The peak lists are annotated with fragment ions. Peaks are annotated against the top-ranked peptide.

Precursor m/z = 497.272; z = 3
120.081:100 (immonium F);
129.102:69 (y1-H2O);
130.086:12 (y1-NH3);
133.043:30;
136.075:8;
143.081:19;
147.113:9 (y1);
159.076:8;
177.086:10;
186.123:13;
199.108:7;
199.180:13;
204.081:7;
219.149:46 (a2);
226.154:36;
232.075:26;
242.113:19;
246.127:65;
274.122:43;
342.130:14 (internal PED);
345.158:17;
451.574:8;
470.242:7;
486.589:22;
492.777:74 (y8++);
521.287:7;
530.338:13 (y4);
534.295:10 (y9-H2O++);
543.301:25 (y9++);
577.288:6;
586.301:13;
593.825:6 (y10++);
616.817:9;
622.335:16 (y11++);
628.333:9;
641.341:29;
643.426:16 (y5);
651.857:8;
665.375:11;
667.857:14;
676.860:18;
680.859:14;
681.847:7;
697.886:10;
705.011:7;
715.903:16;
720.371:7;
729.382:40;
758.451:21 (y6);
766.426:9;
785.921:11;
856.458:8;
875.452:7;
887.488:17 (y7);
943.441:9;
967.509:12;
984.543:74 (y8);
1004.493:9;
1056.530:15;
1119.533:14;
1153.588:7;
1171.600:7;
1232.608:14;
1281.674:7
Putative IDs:
- VFGTTPEDILRNK (confidence 99%)
Modified residues: none
Molecular formula: C66H108N18O21
Calculated monoisotopic mass: 1488.7936 Da
Bond coverage: 9 of 12
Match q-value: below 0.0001
Protein match: Thrombospondin-1 (THBS1, P07996)
Position in protein: 218-230
Protein's organism: Homo sapiens

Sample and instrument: Species of origin: Homo sapiens. Sample conditions: material: L-PRF conditioned medium; extract: conditioned medium, 3 kDa ultrafiltration. Enzyme used for proteolysis: trypsin. Acquisition details: instrument LTQ Orbitrap Elite, fragmentation HCD.